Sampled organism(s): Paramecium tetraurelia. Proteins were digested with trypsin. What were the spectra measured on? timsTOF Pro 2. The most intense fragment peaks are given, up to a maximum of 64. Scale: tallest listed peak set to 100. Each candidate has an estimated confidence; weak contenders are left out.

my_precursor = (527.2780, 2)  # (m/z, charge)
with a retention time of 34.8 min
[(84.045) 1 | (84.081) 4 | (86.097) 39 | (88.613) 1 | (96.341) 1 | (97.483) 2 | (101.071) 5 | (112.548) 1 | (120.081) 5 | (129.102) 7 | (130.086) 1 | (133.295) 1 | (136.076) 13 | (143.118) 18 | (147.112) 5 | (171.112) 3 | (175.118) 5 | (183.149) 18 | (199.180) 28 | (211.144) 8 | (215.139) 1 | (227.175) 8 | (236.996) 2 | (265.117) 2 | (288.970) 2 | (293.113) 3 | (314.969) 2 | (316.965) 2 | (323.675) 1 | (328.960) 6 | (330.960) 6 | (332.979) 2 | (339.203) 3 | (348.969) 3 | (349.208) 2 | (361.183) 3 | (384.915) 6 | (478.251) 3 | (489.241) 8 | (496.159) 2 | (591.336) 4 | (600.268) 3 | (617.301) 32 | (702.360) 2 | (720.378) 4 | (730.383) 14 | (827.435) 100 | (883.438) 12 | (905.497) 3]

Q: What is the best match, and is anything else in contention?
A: {"GIYEIETTK": 0.99}

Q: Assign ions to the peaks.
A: imm. E-H2O = 84.045, imm. K-NH3 = 84.081, imm. L/I = 86.097, y1-H2O = 129.102, y1-NH3 = 130.086, imm. Y = 136.076, a2 = 143.118, y1 = 147.112, b2 = 171.112, y3 = 349.208, y4 = 478.251, y5 = 591.336, y6-H2O = 702.360, y6 = 720.378, y7 = 883.438

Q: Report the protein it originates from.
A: Probable imidazolonepropionase (GSPATT00024191001, A0E846), residues 222 to 230.